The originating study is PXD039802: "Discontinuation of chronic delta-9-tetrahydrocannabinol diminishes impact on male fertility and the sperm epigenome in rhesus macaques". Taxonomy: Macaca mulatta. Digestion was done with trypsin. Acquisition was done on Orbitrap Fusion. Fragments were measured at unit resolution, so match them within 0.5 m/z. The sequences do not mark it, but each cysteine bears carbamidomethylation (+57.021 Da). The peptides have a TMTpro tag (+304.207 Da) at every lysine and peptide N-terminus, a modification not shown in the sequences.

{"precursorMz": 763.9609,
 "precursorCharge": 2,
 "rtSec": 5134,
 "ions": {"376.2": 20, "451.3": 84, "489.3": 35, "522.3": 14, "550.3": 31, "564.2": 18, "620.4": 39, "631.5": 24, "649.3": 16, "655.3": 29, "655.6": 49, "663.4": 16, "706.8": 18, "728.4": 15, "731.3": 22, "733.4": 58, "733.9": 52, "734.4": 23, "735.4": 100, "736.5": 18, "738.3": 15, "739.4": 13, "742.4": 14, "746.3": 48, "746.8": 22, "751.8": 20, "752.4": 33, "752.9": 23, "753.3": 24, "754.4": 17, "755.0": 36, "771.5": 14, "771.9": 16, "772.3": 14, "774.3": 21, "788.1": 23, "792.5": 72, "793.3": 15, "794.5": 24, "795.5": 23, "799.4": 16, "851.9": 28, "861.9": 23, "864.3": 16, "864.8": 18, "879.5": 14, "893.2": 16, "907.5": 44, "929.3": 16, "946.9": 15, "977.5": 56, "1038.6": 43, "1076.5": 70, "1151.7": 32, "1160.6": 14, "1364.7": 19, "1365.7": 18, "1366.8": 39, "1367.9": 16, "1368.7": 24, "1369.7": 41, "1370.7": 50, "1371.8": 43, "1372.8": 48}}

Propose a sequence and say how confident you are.
ALMDEIVK
Confidence: very strong, 99%

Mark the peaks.
- b4, 735.4
- y1, 451.3
- y4, 792.5
- b7, 1076.5
- b6, 977.5
- y5, 907.5
- y6, 1038.6
- b3, 620.4
- p-H2O++, 755.0
- b2, 489.3
- y7, 1151.7
- y2, 550.3
- b1, 376.2
- b4 isotope, 736.5
- b5, 864.3
- y3, 663.4

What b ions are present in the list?
b1, b2, b3, b4, b5, b6 and b7.

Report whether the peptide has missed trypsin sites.
None present.

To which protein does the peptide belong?
Phosphoglycerate kinase (EGK_14994, G7MPJ6), residues 354 to 361 (shared; other genes: 1).

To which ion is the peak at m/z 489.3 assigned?
Ion: b2. m/z: 489.3. Corresponds to the first 2 residues (AL), charge 1+.